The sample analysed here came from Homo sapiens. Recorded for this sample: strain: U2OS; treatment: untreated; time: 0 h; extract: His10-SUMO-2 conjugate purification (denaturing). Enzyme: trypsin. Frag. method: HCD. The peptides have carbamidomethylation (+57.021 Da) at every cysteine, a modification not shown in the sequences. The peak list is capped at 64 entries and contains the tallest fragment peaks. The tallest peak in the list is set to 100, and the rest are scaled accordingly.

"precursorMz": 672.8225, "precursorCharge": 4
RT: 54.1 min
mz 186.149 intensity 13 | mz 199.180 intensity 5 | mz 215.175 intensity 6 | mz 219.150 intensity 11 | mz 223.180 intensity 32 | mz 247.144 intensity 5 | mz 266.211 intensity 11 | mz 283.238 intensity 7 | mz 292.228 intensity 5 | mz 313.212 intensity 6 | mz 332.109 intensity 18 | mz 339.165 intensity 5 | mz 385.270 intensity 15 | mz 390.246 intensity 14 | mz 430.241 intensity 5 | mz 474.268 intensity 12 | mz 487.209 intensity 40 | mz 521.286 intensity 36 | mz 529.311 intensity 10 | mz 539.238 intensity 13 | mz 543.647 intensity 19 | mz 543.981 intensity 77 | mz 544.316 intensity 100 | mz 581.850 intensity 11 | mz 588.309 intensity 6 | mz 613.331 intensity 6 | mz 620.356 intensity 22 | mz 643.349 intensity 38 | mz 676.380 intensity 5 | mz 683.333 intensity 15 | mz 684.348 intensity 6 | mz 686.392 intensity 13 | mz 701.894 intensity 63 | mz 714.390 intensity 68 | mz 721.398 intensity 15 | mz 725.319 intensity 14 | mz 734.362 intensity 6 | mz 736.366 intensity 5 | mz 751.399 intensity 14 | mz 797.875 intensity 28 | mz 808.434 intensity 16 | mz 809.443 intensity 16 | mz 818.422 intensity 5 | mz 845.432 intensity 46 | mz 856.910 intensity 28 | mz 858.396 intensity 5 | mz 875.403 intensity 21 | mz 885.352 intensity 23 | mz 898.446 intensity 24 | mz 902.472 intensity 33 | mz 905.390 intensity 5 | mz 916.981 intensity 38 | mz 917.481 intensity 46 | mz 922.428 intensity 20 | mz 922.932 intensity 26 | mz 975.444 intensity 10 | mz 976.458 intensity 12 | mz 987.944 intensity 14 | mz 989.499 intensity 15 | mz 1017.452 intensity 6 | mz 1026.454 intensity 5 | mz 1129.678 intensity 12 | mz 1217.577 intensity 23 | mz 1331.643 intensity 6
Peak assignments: {"b(8)": 714.390, "b(9)": 845.432, "b(7)": 643.349, "y(4)": 521.286, "y(15)^2": 856.910, "y(16)^2 isotope": 922.932, "y(10)": 1217.577, "y(5)": 620.356, "b(17)^2": 875.403, "y(16)^2": 922.428, "y(7) isotope": 809.443, "y(7)": 808.434, "y(6)": 721.398, "y(17)^2": 987.944, "y(3)": 390.246, "a(8)": 686.392, "b(10)": 976.458, "b(19)-18^2": 975.444, "b(5)": 529.311, "y(12)^2": 734.362, "b(4)": 430.241, "b(15)^2": 736.366, "b(20)-17^2": 1026.454}
Possible sequences:
- RTATVGGAMMGSTHIYDMSTVMSRK (prob. 99%)
Chemical formula: C110H186N34O36S4 | Bond coverage: 14 of 24 | Neutral mass: 2687.261 Da